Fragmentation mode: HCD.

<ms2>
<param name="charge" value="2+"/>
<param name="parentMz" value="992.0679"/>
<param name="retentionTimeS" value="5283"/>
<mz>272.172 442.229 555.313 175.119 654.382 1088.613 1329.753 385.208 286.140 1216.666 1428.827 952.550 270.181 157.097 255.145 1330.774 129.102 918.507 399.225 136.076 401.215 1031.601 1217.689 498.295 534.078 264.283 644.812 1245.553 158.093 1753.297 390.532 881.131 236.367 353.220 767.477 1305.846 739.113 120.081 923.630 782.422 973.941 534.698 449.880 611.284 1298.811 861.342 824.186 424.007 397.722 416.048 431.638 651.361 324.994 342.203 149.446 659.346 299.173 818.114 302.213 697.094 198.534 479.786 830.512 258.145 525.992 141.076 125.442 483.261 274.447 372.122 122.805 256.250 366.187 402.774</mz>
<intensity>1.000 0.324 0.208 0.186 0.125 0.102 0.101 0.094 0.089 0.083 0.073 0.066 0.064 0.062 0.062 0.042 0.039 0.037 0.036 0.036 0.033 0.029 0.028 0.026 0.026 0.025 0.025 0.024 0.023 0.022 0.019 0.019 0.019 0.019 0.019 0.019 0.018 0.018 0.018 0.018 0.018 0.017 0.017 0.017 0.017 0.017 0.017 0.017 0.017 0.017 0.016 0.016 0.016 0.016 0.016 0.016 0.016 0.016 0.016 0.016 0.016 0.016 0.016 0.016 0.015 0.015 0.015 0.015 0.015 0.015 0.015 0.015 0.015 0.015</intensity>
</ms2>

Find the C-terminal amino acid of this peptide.
R, that is, arginine.

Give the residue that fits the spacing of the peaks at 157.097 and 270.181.
The residue mass of leucine or isoleucine (L/I) is 113.084, which matches the gap of 113.084.

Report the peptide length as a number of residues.
A total of 17 residues.

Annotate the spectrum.
272.17 y2, 442.23 b4, 555.31 b5, 175.12 y1, 654.38 b6, 1088.61 y9, 1329.75 y11, 385.21 b3, 286.14 int. LDG, 1216.67 y10, 1428.83 y12, 952.55 b9, 270.18 b2, 157.10 b1, 255.15 y2-NH3, 129.10 a1, 918.51 y7, 399.23 int. LDGL, 136.08 imm Y, 401.22 y3, 158.09 y1-NH3, 299.17 int. LQG

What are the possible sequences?
(carb)-LLDGLVLQGLYQLLEPR
Posterior probability: 99%

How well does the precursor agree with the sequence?
That is an error of +0.6 ppm, since the calculated m/z is 992.0673.

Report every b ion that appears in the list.
b1, b2, b3, b4, b5, b6 and b9.

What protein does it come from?
V-type proton ATPase subunit E 1 (ATP6V1E1, P36543), residues 115 to 131.